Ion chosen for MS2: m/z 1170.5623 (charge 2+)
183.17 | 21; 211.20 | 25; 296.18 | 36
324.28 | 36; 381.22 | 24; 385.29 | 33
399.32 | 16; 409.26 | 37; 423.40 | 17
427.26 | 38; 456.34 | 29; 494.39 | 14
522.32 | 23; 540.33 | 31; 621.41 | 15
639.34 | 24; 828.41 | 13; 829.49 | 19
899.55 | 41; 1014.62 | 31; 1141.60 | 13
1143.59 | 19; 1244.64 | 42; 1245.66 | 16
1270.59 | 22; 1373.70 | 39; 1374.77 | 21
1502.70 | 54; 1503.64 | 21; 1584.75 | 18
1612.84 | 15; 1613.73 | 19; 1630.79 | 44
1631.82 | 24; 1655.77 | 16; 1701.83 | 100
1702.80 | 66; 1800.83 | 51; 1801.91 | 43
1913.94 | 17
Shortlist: {"ESPIIVAQEETEDANEEAPLR": 0.99}
Chemical formula: C98H158N26O40
Share of listed intensity explained: 81%
Species: Homo sapiens
Observed mass: 2339.110 Da
Ions assigned:
1701.83  y15
1702.80  y15 iso1
1502.70  y13
1800.83  y16
1630.79  y14
1801.91  y16 iso1
1244.64  y11
899.55  y8
1373.70  y12
427.26  b4
409.26  b4-H2O
296.18  b3-H2O
385.29  y3
1014.62  y9
540.33  b5
456.34  y4
1631.82  y14 iso1
639.34  b6
522.32  b5-H2O
1374.77  y12 iso1
1503.64  y13 iso1
1613.73  y14-NH3
1143.59  y10
1913.94  y17
1245.66  y11 iso1
399.32  a4
1612.84  y14-H2O
621.41  b6-H2O
828.41  y7

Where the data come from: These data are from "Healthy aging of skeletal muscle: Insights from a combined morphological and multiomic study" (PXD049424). Organism: Homo sapiens. Sample conditions: material: skeletal muscle biopsy; clinical group: healthy (no neuromuscular disorder); extract: whole tissue protein lysate, tryptic digest. Enzymatic digestion was performed using trypsin. These are HCD spectra acquired on Orbitrap Fusion Lumos. Fragment masses are of low resolution, good to about 0.5 m/z.